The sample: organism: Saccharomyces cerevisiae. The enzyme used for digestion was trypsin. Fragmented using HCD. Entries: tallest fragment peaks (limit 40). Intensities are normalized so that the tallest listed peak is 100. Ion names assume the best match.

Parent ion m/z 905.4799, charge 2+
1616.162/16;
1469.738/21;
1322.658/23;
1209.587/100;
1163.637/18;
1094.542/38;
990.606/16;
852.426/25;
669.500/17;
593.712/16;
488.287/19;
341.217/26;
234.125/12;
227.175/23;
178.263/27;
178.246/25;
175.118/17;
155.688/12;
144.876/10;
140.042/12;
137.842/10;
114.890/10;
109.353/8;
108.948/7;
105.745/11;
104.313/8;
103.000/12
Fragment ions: 175.118: y(1) | 852.426: y(6) | 1209.587: y(9) | 1469.738: y(11) | 227.175: b(2) | 341.217: b(3) | 488.287: b(4)
Sequence: LLNFIDELTNWYIR
Chance of being right: 0.99
PTMs: none
Elemental formula: C86H128N20O23
Calculated monoisotopic mass: 1808.9461 Da
Cleavages seen: 6 of 13
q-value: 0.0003
Measured neutral mass: 1808.945 Da